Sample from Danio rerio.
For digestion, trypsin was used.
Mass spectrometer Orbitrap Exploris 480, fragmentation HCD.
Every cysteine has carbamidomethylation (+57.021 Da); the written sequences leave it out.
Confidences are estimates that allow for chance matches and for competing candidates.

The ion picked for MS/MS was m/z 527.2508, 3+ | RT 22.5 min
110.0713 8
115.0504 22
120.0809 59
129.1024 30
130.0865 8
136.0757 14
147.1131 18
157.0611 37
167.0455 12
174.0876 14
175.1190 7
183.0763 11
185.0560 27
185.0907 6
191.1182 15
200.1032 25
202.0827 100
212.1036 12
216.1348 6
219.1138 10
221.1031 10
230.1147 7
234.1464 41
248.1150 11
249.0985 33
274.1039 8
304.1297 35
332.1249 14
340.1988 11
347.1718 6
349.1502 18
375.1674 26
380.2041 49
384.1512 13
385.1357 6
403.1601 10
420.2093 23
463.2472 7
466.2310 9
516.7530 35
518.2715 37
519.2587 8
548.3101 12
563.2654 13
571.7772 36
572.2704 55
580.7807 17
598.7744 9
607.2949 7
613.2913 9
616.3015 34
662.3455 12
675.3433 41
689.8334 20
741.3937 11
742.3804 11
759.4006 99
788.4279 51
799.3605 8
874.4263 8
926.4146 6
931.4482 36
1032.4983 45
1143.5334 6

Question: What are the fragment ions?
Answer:
202.0827,b2
759.4006,y7
120.0809,imm. F
572.2704,y11-NH3++
380.2041,y7++
1032.4983,y10
234.1464,y2
931.4482,y9
571.7772,y11-H2O++
516.7530,y10++
616.3015,y12++
129.1024,y1-H2O
185.0560,b2-NH3
200.1032,int(AQ)
420.2093,y4
689.8334,y13++
349.1502,b3
147.1131,y1
191.1182,int(FA-CO)
332.1249,b3-NH3
174.0876,a2
384.1512,int(GDPN)
662.3455,y6
212.1036,int(PN)
548.3101,y5
742.3804,y7-NH3
340.1988,int(PNK)
741.3937,y7-H2O
219.1138,int(FA)
403.1601,b4-NH3
613.2913,int(PNKGES)
466.2310,y9++
130.0865,y1-NH3
874.4263,y8
274.1039,int(TGD)
607.2949,y12-H2O++
230.1147,int(QT)
347.1718,int(FAQ)
216.1348,y2-H2O
1143.5334,y11-NH3

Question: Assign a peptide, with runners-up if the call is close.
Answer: SNFAQTGDPNKGESK
Estimated confidence: 0.99
Next best: none found

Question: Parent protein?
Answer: Carboxylic ester hydrolase (cel.1, Q7SXC0), residues 485 to 499.

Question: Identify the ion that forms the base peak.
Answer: That peak, m/z 202.0827, is b2: the first 2 residues (SN), charge 1+.